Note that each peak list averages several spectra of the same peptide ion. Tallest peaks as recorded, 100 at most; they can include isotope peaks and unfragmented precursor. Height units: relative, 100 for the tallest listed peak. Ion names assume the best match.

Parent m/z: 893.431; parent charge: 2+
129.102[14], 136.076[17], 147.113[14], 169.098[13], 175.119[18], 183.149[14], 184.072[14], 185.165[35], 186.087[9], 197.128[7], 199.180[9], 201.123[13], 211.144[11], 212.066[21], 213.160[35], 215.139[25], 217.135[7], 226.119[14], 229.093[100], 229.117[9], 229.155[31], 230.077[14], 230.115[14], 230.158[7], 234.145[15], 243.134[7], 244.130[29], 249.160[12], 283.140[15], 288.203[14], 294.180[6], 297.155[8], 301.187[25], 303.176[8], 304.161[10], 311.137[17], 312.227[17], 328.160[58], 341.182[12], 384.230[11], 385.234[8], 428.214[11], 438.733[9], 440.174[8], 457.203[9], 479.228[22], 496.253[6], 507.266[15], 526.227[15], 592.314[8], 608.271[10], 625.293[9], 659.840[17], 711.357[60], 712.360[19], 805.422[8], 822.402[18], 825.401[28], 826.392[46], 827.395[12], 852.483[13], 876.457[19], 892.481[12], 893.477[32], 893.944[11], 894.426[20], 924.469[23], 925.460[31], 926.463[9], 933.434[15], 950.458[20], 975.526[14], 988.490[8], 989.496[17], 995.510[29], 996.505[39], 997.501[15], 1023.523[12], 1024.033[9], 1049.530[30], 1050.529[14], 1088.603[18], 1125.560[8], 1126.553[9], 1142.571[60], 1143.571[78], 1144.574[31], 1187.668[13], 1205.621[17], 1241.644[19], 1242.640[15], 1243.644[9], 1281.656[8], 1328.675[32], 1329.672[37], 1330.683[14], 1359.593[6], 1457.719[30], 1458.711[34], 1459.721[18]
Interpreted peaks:
* 175.12 = y1 +R
* 303.18 = y3 +AG
* 507.27 = y5 +GF
* 711.36 = y7 +GF
* 826.39 = y8 +N[Deamidated]
* 925.46 = y9 +V
* 996.51 = y10 +A
* 1143.57 = y11 +F
* 1329.67 = y13 +SV
* 1458.71 = y14 +E
* 229.09 = b2 +NN
* 328.16 = b3 +V
* 457.20 = b4 +E
* 1126.55 = y11-NH3
* 212.07 = b2-NH3
* 311.14 = b3-NH3
* 440.17 = b4-NH3
* 526.23 = b5-H2O
* 625.29 = b6-H2O
* 712.36 = y7 isotope
* 827.40 = y8 isotope
* 926.46 = y9 isotope
* 997.50 = y10 isotope
* 1144.57 = y11 isotope
* 1330.68 = y13 isotope
* 1459.72 = y14 isotope
Putative IDs:
1. NNVESVFAVN[Deamidated]GFGFAGR	very strong, 99%
Intensity explained: 38%
Bond coverage: 11 of 16
Protein's organism: Escherichia coli
Order not shown by the fragments: S5-V6, G11-F12, G13-F14, A15-G16

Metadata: Sample origin: Escherichia coli. Fragmentation mode: HCD.